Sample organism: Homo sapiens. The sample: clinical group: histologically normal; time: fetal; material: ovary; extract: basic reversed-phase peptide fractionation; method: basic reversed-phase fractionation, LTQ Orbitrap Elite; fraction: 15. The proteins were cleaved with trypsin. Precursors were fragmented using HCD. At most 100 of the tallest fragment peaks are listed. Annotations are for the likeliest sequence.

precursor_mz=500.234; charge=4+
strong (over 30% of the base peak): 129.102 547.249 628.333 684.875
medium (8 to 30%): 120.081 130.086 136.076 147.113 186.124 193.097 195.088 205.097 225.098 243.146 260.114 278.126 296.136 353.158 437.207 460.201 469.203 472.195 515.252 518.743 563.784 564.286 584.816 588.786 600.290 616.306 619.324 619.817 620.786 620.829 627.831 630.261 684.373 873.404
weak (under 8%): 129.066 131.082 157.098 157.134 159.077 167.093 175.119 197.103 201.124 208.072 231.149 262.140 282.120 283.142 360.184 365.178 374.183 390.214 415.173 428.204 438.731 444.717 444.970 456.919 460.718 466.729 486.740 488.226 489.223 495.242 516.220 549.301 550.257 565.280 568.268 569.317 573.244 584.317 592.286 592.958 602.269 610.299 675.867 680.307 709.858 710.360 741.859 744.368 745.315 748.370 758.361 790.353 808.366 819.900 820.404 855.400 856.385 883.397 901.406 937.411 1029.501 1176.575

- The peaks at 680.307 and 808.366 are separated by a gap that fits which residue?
  The spacing comes out at 128.059. That corresponds to glutamine (Q), residue mass 128.059.

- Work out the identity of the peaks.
    147.113 y1 +K
  262.140 y2 +D
  565.280 y4 +RM(+15.99)
  283.142 y4^2
  680.307 y5 +D
  808.366 y6 +Q
  937.411 y7 +E
  469.203 y7^2
  518.743 y8^2 +V
  547.249 y9^2 +G
  620.786 y10^2 +F
  741.859 y13^2 +GGK
  568.268 y15^3 +GY
  460.718 y16^4 +H
  159.077 b2 +AS
  296.136 b3 +H
  353.158 b4 +G
  516.220 b5 +Y
  573.244 b6 +G
  630.261 b7 +G
  758.361 b8 +K
  129.102 y1-18
  130.086 y1-17
  616.306 y5-64
  744.368 y6-64
  790.353 y6-18
  873.404 y7-64
  437.207 y7-64^2
  460.201 y7-18^2
  486.740 y8-64^2
  1029.501 y9-64
  515.252 y9-64^2
  1176.575 y10-64
  588.786 y10-64^2
  709.858 y13-64^2
  278.126 b3-18
  131.082 a2
  488.226 a5
  602.269 a7
  243.146 int. GGK
  282.120 int. SHG
  390.214 int. GGKF
  415.173 int. HGYG
  120.081 immonium F
  136.076 immonium Y
  710.360 y13-64^2 13C

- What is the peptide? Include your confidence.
  ASHGYGGKFGVEQDRM(+15.99)DK
Confidence: 0.99